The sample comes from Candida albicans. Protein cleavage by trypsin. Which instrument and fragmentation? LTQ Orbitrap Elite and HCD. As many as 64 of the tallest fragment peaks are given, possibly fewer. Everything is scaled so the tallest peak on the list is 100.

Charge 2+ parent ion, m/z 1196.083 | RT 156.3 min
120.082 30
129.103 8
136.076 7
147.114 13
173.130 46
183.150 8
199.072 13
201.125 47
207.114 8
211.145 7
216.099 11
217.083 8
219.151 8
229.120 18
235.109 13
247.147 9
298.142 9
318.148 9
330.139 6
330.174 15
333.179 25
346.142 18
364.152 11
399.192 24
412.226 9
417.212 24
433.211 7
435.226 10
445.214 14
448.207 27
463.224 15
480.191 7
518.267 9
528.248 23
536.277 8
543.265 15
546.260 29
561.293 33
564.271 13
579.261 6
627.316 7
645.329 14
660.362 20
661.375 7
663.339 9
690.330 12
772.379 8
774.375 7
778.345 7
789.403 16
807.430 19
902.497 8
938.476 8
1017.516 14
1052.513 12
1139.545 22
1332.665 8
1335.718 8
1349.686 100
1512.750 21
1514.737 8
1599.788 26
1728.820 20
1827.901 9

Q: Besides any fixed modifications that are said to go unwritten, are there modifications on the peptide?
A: No.

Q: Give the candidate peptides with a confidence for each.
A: TVESFVESYPISNMFVIDGEK
Match confidence: 0.99

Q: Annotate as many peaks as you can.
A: 147.11 -> y1+ +K; 333.18 -> y3+ +GE; 448.21 -> y4+ +D; 561.29 -> y5+ +I; 660.36 -> y6+ +V; 807.43 -> y7+ +F; 938.48 -> y8+ +M; 1052.51 -> y9+ +N; 1349.69 -> y12+ +PIS; 1512.75 -> y13+ +Y; 1599.79 -> y14+ +S; 1728.82 -> y15+ +E; 1827.90 -> y16+ +V; 201.13 -> b2+ +TV; 564.27 -> b5+ +ESF; 663.34 -> b6+ +V; 129.10 -> y1-H2O+; 1332.67 -> y12-NH3+; 399.19 -> b4-H2O+; 546.26 -> b5-H2O+; 645.33 -> b6-H2O+; 774.38 -> b7-H2O+; 173.13 -> a2+; 536.28 -> a5+; 183.15 -> internal PI-CO; 199.07 -> internal ES-H2O; 207.11 -> internal SF-CO; 211.15 -> internal PI; 217.08 -> internal ES; 219.15 -> internal FV-CO; 229.12 -> internal VE; 235.11 -> internal SF; 247.15 -> internal FV; 346.14 -> internal ESF-H2O; 364.15 -> internal ESF; 463.22 -> internal VESF; 543.27 -> internal PISNM; 690.33 -> internal PISNMF; 120.08 -> Imm-F; 136.08 -> Imm-Y

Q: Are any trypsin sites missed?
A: Zero missed sites.

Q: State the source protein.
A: Uncharacterized protein (CAALFM_C602530CA, Q5AC28), residues 75 to 95.